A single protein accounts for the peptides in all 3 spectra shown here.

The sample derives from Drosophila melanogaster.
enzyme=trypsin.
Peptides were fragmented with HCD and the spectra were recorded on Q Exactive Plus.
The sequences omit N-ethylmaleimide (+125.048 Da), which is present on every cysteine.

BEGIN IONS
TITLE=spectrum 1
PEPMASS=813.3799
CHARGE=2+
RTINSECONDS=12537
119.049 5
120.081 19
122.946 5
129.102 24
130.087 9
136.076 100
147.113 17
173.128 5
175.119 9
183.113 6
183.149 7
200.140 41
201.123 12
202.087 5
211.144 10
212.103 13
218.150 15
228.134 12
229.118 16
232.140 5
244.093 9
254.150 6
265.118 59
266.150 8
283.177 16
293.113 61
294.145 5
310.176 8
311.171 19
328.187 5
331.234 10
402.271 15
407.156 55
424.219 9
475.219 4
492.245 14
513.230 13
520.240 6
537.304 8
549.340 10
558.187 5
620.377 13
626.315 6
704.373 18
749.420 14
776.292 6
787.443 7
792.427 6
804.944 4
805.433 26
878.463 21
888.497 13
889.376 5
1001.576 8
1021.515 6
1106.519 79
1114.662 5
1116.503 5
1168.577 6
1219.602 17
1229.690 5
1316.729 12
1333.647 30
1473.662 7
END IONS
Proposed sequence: YENICEEAFALAK
Probability correct: 0.99
Peak labels:
120.081: F immonium
129.102: y1-18
130.087: y1-17
136.076: Y immonium
147.113: y1
200.140: y2-18
201.123: y2-17
218.150: y2
228.134: int. NI
244.093: int. EN
265.118: a2
293.113: b2
331.234: y3
402.271: y4
407.156: b3
492.245: a4
520.240: b4
549.340: y5
558.187: int. CEEA
620.377: y6
749.420: y7
878.463: y8
1106.519: y9
1219.602: y10
1333.647: y11

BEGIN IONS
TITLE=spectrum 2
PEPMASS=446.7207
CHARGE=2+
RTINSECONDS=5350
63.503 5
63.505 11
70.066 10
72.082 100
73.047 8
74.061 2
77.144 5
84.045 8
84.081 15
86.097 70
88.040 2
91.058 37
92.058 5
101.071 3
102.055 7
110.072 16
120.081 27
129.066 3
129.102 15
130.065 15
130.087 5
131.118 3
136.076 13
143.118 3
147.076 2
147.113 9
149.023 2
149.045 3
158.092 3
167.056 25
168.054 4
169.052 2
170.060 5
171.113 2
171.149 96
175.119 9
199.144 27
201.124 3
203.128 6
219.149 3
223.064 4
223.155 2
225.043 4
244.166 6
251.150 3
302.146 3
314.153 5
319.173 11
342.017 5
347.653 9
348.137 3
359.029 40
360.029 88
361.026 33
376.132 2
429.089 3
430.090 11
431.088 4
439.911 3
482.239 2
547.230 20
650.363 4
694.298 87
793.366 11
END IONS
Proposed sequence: VVFCSGR
Probability correct: 0.99
Peak labels:
72.082: V immonium
120.081: F immonium
158.092: y1-17
171.149: a2
175.119: y1
199.144: b2
302.146: y3-17
319.173: y3
347.653: y5^2
348.137: int. FC-28
376.132: int. FC
547.230: y4
694.298: y5
793.366: y6

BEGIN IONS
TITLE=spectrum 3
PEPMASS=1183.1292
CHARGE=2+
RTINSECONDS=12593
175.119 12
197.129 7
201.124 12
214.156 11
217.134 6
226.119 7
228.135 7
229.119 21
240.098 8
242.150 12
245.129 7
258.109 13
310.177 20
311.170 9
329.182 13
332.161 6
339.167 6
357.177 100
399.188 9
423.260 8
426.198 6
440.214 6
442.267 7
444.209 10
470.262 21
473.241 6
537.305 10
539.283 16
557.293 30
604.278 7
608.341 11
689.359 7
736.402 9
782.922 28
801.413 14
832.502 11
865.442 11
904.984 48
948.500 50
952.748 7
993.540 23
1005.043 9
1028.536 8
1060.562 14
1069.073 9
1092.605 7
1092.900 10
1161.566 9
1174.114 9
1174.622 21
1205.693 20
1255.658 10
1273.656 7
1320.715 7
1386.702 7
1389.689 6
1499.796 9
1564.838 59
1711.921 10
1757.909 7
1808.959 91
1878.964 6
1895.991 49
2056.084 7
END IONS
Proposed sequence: VEQISPFPFDLVKEQANLYK
Probability correct: 0.99
Peak labels:
201.124: a2
214.156: int. QI-28
217.134: int. PF-28
228.135: int. NL
229.119: b2
240.098: int. EQ-18
242.150: int. QI
245.129: int. PF
258.109: int. EQ
310.177: y2
329.182: a3
332.161: int. SPF
339.167: b3-18
357.177: b3
423.260: y3
442.267: a4
470.262: b4
473.241: int. PFDL
537.305: y4
539.283: b5-18
557.293: b5
604.278: int. PFPFD
608.341: y5
736.402: y6
782.922: y13^2
801.413: b7
865.442: y7
904.984: y15^2
948.500: y16^2
993.540: y8
1005.043: y17^2
1028.536: b18^2
1060.562: y18-17^2
1069.073: y18^2
1092.605: y9
1174.114: precursor-18^2
1174.622: precursor-17^2
1205.693: y10
1273.656: b11
1320.715: y11
1564.838: y13
1711.921: y14
1757.909: b15
1808.959: y15
1878.964: y16-17
1895.991: y16
2056.084: b18

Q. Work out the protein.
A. 2-oxoglutarate dehydrogenase, mitochondrial (Ogdh1, A8JNU6).

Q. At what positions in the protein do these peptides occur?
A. YENICEEAFALAK (556-568), VVFCSGR (893-899), VEQISPFPFDLVKEQANLYK (922-941).

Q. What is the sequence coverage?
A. Coverage = 40/1105 residues = 4%.